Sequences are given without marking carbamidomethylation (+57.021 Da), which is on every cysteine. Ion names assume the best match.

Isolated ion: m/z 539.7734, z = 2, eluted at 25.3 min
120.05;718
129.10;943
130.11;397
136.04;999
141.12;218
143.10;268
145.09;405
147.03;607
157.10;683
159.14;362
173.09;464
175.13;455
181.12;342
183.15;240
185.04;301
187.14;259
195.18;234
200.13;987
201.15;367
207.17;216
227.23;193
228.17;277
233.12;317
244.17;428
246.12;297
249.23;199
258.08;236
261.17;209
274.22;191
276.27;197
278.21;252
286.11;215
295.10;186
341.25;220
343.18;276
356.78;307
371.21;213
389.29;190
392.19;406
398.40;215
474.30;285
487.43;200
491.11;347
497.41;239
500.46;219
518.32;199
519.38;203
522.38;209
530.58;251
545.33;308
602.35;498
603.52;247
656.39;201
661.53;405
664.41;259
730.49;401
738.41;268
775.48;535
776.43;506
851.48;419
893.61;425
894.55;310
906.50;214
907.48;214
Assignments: {"147.03": "y1 +K", "278.21": "y2 +M", "392.19": "y3 +N", "491.11": "y4 +V", "661.53": "y6 +GL", "775.48": "y7 +N", "906.50": "y8 +M", "173.09": "b2 +AT", "129.10": "y1-H2O", "261.17": "y2-NH3", "474.30": "y4-NH3", "286.11": "b3-H2O", "145.09": "a2", "276.27": "a3", "530.58": "parent-H2O²⁺"}
ID: ATMNGLVNMK, firm, 99%
Molecular formula: C44H79N13O14S2; Theoretical neutral mass: 1077.5311 Da; Error: +1.1 ppm; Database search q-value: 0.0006; Protein match: Small ribosomal subunit protein uS5 (rpsE, P57574); Measured neutral mass: 1077.532 Da; Stretches of unproven order: A1-T2, G5-L6

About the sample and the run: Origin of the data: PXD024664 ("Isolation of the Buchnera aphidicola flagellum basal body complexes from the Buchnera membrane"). In terms of species, the sample is from Buchnera aphidicola str. APS (Acyrthosiphon pisum). Buchnera cells isolated from pea aphids, lysed (lysozyme, EDTA, Triton, DNase), pH 10, 5000g spins, 30,000g pellet in TET buffer; SDS-PAGE bands excised; C18 nanoLC-MS/MS on Orbitrap Fusion, HCD; SEQUEST/Proteome Discoverer. Cleavage enzyme: trypsin. Instrument for these spectra: Orbitrap Fusion. Fragments were measured at unit resolution, so match them within 0.5 m/z.